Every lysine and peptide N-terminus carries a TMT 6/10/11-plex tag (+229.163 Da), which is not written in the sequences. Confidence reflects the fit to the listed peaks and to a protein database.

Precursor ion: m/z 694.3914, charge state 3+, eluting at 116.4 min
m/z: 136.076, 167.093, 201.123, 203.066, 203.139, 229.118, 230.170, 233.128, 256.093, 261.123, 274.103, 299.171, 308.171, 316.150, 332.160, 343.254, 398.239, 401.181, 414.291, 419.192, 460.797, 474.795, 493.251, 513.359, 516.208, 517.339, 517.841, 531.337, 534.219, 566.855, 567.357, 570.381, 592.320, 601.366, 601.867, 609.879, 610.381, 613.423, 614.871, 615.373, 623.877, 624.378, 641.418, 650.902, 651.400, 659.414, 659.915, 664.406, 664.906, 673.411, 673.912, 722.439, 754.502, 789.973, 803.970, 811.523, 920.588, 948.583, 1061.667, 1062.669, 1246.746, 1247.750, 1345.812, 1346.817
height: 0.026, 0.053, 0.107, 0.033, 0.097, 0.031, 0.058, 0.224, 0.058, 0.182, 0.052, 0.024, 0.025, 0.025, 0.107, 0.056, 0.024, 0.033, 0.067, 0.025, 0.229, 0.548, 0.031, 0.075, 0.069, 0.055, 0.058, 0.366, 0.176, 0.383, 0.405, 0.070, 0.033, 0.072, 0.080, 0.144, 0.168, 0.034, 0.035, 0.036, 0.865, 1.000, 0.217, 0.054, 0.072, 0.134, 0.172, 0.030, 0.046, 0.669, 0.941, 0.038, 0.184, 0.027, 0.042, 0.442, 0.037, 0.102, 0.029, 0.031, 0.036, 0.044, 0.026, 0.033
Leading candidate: LAVGAIGHLANVPYASDLA
Reliability: 0.99
Molecular formula: C92[13C]4H154N23[15N]O27
Precursor mass error: +0.2 ppm
Cleavages seen: 13 of 18
Species: Drosophila melanogaster
Matched peaks:
624.378 → b11^2+i
673.912 → b12^2+i
623.877 → b11^2
673.411 → b12^2
474.795 → b8^2
811.523 → b7
567.357 → b10^2+i
566.855 → b10^2
531.337 → b9^2
233.128 → internal PY-CO
641.418 → b5
754.502 → b6
261.123 → internal PY
534.219 → internal PYASD
332.160 → internal PYA
201.123 → internal DL-CO
948.583 → b8
203.139 → y2
513.359 → b3
570.381 → b4
414.291 → b2
230.170 → cleaved tag
256.093 → internal ASD-H2O
343.254 → b1
274.103 → internal ASD
664.906 → b12-H2O^2+i
1247.750 → b11+i
920.588 → a8
615.373 → b11-H2O^2+i
1246.746 → b11
614.871 → b11-H2O^2
613.423 → a5
203.066 → internal SD
1346.817 → b12+i
1062.669 → b9+i
229.118 → internal DL
664.406 → b12-H2O^2
1061.667 → b9
136.076 → imm Y
1345.812 → b12
308.171 → internal IGH
419.192 → internal PYAS
316.150 → internal SDL
299.171 → internal LAN
398.239 → internal LANV

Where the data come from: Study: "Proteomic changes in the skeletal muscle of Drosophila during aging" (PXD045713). Material from Drosophila melanogaster was analysed. The study asks how the skeletal muscle proteome of Drosophila changes with age, as part of work on the ubiquitin-conjugating enzyme UBE2D/eff in proteostasis. Thoraces from young (1-week) and old (8-week) male w1118 flies (5 biological replicates each) were TMT-labelled, pooled and fractionated, so every run holds all samples. Recorded for this sample: run type: fraction series; strain: w1118; material: thorax (skeletal muscle), male; mixed conditions: age 1 week and 8 weeks; fraction: 10. The peptides result from digestion with trypsin. The instrument was Orbitrap Fusion, and the fragmentation method was HCD.